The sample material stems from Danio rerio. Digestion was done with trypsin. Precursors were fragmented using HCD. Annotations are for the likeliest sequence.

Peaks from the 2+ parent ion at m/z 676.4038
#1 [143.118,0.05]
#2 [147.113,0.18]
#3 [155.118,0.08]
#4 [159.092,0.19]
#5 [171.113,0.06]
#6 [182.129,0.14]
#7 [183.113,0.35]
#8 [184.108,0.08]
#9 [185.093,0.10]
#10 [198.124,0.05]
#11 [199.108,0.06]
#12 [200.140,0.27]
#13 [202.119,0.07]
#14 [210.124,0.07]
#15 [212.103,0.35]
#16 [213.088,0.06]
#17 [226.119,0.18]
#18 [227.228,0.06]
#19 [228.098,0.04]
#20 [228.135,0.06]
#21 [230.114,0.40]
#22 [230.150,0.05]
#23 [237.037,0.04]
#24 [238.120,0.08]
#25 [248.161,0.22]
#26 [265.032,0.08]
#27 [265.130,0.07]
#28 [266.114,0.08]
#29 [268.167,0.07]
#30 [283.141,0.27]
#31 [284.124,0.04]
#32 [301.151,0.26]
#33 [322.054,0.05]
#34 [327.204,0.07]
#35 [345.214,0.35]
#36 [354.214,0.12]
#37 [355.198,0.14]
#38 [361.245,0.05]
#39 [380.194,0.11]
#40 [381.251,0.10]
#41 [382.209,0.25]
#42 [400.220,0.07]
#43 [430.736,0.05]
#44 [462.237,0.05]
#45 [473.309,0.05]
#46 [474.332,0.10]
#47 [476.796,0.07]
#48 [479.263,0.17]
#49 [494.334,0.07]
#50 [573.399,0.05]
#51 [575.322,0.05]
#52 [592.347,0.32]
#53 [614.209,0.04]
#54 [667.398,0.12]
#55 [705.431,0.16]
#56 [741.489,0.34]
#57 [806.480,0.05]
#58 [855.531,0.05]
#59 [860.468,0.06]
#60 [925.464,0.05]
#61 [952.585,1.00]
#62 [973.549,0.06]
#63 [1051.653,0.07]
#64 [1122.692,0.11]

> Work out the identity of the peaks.
y1 147.11
y2 248.16
y3 361.25
y4 474.33
y5 573.40
y7 741.49
y8 855.53
y9 952.59
y9++ 476.80
y10 1051.65
y11 1122.69
b2 230.11
b3 301.15
b4 400.22
y2-H2O 230.15
b2-H2O 212.10
b2-NH3 213.09
b3-H2O 283.14
b3-NH3 284.12
b4-H2O 382.21
b5-H2O 479.26
b9-H2O 860.47
b10-H2O 973.55
a2 202.12
parent-H2O++ 667.40
int. AV-CO 143.12
int. AV 171.11
int. AVP 268.17
int. PNPA 380.19
int. PAVL 381.25
int. PAVLI 494.33
int. PNPAVL 592.35

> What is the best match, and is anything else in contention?
#1 QTAVPNPAVLITK | 0.99

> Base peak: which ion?
Ion: y9. m/z: 952.585. Corresponds to the last 9 residues (PNPAVLITK), charge 1+.

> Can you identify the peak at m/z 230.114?
The ion observed at m/z 230.114 is b2. It represents the first 2 residues (QT), charge 1+.

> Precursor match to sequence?
The calculated value is m/z 676.4008, and the resulting error is +4.4 ppm.